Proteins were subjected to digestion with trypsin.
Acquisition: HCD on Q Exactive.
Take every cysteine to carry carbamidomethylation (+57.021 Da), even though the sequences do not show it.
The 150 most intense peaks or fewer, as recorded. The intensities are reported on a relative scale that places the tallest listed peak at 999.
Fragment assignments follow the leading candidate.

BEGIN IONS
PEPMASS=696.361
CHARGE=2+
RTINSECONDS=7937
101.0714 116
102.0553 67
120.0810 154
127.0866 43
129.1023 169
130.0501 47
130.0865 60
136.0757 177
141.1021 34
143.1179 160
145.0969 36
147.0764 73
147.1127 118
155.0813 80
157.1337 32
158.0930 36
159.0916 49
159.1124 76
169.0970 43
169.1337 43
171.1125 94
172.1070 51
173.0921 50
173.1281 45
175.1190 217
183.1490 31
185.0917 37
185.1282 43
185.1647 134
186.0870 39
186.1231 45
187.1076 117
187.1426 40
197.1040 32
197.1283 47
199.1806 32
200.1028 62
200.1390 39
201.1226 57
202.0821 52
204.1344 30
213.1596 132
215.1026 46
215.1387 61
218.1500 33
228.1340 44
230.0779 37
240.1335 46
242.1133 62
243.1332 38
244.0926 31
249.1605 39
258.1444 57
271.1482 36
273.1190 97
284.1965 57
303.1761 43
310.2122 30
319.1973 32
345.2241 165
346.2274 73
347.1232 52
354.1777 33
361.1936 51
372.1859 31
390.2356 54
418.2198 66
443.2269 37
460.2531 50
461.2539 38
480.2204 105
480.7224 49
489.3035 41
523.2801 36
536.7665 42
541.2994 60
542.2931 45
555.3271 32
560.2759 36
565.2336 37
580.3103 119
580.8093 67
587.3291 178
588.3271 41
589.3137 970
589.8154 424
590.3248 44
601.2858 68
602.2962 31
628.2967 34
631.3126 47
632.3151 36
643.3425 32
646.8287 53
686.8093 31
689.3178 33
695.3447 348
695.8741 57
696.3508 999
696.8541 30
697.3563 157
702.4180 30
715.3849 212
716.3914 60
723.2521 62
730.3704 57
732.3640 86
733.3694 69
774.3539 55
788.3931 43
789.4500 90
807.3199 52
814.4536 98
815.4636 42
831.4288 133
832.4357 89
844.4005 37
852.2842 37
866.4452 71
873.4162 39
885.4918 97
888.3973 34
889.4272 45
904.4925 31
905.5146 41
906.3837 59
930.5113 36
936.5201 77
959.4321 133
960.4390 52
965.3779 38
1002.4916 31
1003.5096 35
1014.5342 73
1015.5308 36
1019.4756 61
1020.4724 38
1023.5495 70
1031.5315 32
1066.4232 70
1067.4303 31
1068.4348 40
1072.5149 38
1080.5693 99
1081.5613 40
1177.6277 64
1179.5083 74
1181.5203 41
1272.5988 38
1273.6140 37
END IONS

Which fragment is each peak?
147.11 is y1; 218.15 is y2; 319.20 is y3; 390.24 is y4; 489.30 is y5; 702.42 is y7; 789.45 is y8; 936.52 is y9; 1023.55 is y10; 1080.57 is y11; 1177.63 is y12; 589.31 is y12++; 646.83 is y13++; 215.10 is b2; 1002.49 is b10; 129.10 is y1-H2O; 130.09 is y1-NH3; 200.14 is y2-H2O; 201.12 is y2-NH3; 460.25 is y9-NH3++; 580.31 is y12-H2O++; 187.11 is a2; 242.11 is PGS internal; 120.08 is imm(F); 580.81 is y12-H2O++ 13C; 589.82 is y12++ 13C

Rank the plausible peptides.
1. VDPGSFSNVVATAK | secure